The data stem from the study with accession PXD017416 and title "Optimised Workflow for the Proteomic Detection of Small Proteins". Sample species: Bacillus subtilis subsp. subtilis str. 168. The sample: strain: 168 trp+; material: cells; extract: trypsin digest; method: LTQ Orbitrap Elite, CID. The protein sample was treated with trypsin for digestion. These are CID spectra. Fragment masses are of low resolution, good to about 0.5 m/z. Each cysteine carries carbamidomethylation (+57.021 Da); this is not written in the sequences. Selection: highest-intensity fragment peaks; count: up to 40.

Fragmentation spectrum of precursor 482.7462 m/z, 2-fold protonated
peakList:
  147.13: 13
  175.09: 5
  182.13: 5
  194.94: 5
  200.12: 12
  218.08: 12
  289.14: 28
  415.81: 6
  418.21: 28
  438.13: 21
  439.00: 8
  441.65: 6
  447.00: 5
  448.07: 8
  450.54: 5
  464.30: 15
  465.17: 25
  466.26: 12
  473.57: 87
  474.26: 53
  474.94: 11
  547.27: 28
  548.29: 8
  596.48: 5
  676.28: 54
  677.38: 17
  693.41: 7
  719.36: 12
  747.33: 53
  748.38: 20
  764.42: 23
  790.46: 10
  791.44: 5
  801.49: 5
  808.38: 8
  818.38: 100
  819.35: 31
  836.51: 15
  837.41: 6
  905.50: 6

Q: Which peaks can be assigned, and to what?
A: 147.13 = y1; 200.12 = y2-H2O; 218.08 = y2; 289.14 = y3; 418.21 = b3 or y4; 473.57 = p-H2O++; 547.27 = y5 or b4; 676.28 = b5; 677.38 = b5 isotope; 719.36 = a6; 747.33 = b6; 748.38 = b6 isotope; 790.46 = y7-H2O or a7; 808.38 = y7; 818.38 = b7; 819.35 = b7 isotope

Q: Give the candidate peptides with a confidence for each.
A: RFNEEAAK, probability 0.99

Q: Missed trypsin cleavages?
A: 1, C-terminal to R1.

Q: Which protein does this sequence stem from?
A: Thiol peroxidase (tpx, P80864), residues 66 to 73.